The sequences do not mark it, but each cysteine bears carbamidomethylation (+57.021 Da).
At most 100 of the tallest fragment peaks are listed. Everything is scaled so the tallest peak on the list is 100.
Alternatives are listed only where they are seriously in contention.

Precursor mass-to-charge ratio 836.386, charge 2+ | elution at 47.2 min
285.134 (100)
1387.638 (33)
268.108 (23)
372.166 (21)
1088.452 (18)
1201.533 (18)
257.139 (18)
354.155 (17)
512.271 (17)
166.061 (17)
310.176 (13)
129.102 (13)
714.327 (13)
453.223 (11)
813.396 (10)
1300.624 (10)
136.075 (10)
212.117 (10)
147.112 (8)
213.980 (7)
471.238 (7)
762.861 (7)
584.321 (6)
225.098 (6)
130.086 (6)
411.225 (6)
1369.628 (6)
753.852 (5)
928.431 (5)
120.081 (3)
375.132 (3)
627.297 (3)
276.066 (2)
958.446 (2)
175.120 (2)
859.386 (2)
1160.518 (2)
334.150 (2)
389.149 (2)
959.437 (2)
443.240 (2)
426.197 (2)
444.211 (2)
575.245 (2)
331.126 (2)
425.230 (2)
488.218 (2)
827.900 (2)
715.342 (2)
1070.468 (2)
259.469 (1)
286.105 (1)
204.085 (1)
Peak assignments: immonium F (120.081); y1-H2O (129.102); y1-NH3 (130.086); immonium Y (136.075); y1 (147.112); int. HS (225.098); a2 (257.139); int. CD (276.066); b2 (285.134); y2 (310.176); b3-H2O (354.155); b3 (372.166); int. CDV (375.132); int. ICD (389.149); y3 (411.225); a4 (443.240); b4-H2O (453.223); b4 (471.238); int. VICD (488.218); y4 (512.271); b5 (584.321); y5 (627.297); y6 (714.327); y13-H2O++ (753.852); y13++ (762.861); y7 (813.396); b7 (859.386); y8 (928.431); b8 (958.446); y9 (1088.452); b10 (1160.518); y10 (1201.533); y11 (1300.624); y12-H2O (1369.628); y12 (1387.638)
Assignment: FHSVICDVSDTTYK, probability 99%
Mods: only the fixed ones
Elemental formula: C73H110N18O25S
Explained intensity: 83%
Precursor neutral mass: 1670.757 Da
Order not fixed by the main ion series: none

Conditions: In terms of species, the sample is from Dreissena polymorpha. For digestion, trypsin was used. The instrument was Q Exactive HF.